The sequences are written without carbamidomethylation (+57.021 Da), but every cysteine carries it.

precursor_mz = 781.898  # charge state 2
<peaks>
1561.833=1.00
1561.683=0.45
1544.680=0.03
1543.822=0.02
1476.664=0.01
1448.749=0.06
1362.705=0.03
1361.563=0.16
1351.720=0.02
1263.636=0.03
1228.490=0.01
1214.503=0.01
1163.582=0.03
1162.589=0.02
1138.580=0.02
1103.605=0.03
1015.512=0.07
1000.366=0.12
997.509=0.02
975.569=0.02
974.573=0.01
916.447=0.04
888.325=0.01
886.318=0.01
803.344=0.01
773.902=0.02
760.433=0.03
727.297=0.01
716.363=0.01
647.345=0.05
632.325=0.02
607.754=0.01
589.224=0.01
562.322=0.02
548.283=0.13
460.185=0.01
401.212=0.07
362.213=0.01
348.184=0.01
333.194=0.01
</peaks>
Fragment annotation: 548.283 [y4], 401.212 [y3], 1015.512 [b8], 647.345 [y5], 916.447 [b7], 760.433 [y6], 1103.605 [y8], 1362.705 [y10], 1163.582 [b9 iso1], 1263.636 [y9], 1162.589 [b9], 632.325 [y9++], 997.509 [b8-H2O], 974.573 [y7], 589.224 [b5], 460.185 [b4]
Possible identities:
  EAVCEK[hydroxyisobutyryl]LVFPER, probability 90%
Mods: hydroxyisobutyrylation on K6; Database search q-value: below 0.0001; From protein: TIP41-like protein (Tiprl, Q8BH58); Location: 246-257; Precursor neutral mass: 1561.781 Da

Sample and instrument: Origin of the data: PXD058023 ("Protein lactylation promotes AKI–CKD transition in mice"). The sample analysed here came from Mus musculus. Recorded for this sample: material: kidney. Proteins were proteolysed with trypsin. Spectrometer: timsTOF Pro. Note that fragments of known charge are reported as if singly charged.